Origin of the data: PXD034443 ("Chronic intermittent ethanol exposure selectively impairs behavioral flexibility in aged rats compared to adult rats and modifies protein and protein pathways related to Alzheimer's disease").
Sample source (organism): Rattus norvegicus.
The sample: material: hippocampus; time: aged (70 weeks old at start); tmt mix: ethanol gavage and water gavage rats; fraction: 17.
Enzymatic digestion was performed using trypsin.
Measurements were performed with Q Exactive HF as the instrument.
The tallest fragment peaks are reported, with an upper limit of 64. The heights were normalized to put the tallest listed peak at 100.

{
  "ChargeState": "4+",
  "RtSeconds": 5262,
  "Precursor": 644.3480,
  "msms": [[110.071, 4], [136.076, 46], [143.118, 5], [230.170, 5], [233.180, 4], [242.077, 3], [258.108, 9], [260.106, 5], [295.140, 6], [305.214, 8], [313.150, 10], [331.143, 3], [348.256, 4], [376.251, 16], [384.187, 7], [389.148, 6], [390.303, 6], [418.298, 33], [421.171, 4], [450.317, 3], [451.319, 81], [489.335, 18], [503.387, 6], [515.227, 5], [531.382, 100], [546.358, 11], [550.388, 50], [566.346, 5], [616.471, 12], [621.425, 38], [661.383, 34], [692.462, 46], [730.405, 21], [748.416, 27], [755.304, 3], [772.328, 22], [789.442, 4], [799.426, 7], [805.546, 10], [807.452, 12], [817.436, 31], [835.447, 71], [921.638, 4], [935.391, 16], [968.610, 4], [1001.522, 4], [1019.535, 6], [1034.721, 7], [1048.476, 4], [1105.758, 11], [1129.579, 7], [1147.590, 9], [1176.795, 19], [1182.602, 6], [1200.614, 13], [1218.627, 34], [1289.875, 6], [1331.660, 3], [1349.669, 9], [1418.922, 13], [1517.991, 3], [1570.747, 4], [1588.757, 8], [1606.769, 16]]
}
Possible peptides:
1. (tmtpro)-ALGDSSPSQAMQEYIAAVK(tmtpro) (99%)
Formula: C100[13C]14H186N24[15N]4O36S; Error: -1.1 ppm; Explained intensity: 69%; Taxon: Rattus norvegicus
Assignments: 451.319 is y_1, 550.388 is y_2, 621.425 is y_3, 692.462 is y_4, 805.546 is y_5, 968.610 is y_6, 376.251 is b_1, 489.335 is b_2, 546.358 is b_3, 661.383 is b_4, 748.416 is b_5, 835.447 is b_6, 1019.535 is b_8, 1147.590 is b_9, 1218.627 is b_10, 1349.669 is b_11, 1606.769 is b_13, 730.405 is b_5-H2O, 817.436 is b_6-H2O, 1001.522 is b_8-H2O, 1129.579 is b_9-H2O, 1200.614 is b_10-H2O, 1331.660 is b_11-H2O, 1588.757 is b_13-H2O, 348.256 is a_1, 807.452 is a_6, 258.108 is int QE, 260.106 is int MQ, 295.140 is int PSQ-H2O, 313.150 is int PSQ, 331.143 is int QAM, 384.187 is int PSQA, 389.148 is int MQE, 421.171 is int QEY, 515.227 is int PSQAM, 136.076 is immonium Y, 305.214 is cleaved tag